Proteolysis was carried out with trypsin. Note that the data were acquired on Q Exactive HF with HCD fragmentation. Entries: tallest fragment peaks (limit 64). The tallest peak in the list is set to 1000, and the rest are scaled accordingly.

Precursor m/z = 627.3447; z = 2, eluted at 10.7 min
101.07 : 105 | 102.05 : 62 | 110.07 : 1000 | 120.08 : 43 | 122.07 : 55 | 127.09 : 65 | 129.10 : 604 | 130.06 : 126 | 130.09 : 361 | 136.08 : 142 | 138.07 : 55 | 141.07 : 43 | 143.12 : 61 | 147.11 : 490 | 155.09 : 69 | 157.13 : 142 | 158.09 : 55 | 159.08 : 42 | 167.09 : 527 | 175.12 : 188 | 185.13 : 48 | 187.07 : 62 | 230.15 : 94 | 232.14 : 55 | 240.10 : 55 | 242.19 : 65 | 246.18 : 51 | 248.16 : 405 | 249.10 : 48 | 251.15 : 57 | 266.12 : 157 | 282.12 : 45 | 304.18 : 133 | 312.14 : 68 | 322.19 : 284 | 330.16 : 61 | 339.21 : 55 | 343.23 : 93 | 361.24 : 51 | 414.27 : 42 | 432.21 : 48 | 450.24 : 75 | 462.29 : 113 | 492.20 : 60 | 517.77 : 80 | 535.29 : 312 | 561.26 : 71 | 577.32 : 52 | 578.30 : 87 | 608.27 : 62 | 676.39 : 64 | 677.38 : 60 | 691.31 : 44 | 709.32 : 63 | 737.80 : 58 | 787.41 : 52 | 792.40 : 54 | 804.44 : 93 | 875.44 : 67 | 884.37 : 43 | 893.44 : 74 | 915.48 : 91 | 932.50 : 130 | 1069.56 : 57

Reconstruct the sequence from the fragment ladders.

For the precursor at m/z 627.3447 in charge state 2+, the neutral mass is 1252.675 Da.

Reading from the C-terminal end, the y series starts at water plus a proton (19.018):
y1 147.11: +128.09 = K
y2 248.16: +101.05 = T
y3 361.24: +113.08 = L/I
y4 462.29: +101.05 = T
y5 577.32: +115.03 = D
y6 676.39: +99.07 = V
y7 804.44: +128.05 = Q
y8 932.50: +128.06 = Q
y9 1069.56: +137.06 = H
Intact peptide (MH+) less the final y ion: 184.12 = a mass that would fit A + L/I

b-ion ladder, read starting at the N-terminus, from a single proton (1.007):
b2 185.13: +184.12 = a mass that would fit A + L/I
b3 322.19: +137.06 = H
b4 450.24: +128.05 = Q
b5 578.30: +128.06 = Q
b6 677.38: +99.08 = V
b7 792.40: +115.02 = D
b8 893.44: +101.04 = T
Subtracting water and the last b ion from MH+: 342.23 = a gap of unknown composition

Reading, N- to C-terminus: <gap 184.12>HQQVDTLTK (unresolved stretches are given as masses). L = Leu or Ile.

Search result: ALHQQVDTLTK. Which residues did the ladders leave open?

- AL: calculated 184.121, observed 184.12
The whole peptide comes to 1252.678 Da, against 1252.675 measured.

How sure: 99%
Fragment assignments:
- Imm-H, 110.07
- y1-H2O+, 129.10
- y1+, 147.11
- y2+, 248.16
- y1-NH3+, 130.09
- y9++, 535.29
- b3+, 322.19
- internal HQ, 266.12
- a2+, 157.13
- b3-H2O+, 304.18
- y8+, 932.50
- y4+, 462.29
- Imm-Q, 101.07
- y2-H2O+, 230.15
- y7+, 804.44
- y3-H2O+, 343.23
- y8-NH3+, 915.48
- b5+, 578.30
- b4+, 450.24
- b8+, 893.44
- b8-H2O+, 875.44
- y6+, 676.39
- b6+, 677.38
- internal LH, 251.15
- y9+, 1069.56
- b7+, 792.40
- y5+, 577.32
- y7-NH3+, 787.41
- y3+, 361.24
- b2+, 185.13